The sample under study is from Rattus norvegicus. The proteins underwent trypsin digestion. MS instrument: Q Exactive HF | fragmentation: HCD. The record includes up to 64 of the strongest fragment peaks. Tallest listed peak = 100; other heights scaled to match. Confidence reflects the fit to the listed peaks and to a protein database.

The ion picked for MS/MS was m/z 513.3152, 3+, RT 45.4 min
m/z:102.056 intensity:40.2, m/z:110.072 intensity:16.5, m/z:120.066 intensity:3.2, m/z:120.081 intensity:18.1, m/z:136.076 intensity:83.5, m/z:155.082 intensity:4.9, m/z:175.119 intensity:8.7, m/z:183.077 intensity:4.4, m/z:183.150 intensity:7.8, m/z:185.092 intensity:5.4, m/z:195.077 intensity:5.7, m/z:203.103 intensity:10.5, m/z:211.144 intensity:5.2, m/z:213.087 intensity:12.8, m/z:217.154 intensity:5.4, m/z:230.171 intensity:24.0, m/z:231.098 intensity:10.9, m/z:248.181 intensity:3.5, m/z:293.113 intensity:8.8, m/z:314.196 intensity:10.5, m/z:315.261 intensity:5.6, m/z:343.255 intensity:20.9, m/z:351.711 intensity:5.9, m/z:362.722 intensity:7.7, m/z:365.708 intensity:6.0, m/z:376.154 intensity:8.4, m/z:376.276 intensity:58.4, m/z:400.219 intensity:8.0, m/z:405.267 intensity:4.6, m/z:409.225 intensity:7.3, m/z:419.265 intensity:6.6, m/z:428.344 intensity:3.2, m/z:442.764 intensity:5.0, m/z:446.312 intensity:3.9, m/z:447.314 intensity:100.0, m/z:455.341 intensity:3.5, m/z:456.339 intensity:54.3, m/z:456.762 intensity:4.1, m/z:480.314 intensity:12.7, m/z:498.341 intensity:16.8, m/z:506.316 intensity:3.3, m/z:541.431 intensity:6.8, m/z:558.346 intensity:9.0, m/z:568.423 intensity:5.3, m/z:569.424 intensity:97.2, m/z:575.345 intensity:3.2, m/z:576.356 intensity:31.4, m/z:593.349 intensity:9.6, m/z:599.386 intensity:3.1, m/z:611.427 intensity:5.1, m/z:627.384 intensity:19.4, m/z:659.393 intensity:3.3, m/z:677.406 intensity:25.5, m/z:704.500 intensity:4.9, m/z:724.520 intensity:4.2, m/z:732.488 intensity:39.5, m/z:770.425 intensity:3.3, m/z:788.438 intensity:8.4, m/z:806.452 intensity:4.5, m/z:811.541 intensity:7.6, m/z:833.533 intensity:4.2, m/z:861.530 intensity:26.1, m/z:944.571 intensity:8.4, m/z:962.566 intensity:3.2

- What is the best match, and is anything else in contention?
  (+229.16)-LLIYETEAK(+229.16), 99%

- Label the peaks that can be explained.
  imm E 102.056, imm Y 136.076, internal-ET-CO 203.103, internal-ET-H2O 213.087, cleaved tag 230.171, internal-ET 231.098, internal-YE 293.113, a1 315.261, b1 343.255, y1 376.276, a2 428.344, y2 447.314, b2 456.339, a3 541.431, y3-H2O 558.346, b3 569.424, y3 576.356, y4-H2O 659.393, y4 677.406, b4 732.488, y5-H2O 788.438, y5 806.452, a5 833.533, b5 861.530, b6-H2O 944.571

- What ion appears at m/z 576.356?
  m/z: 576.356 | Ion: y3 | Description: the last 3 residues (EAK), charge 1+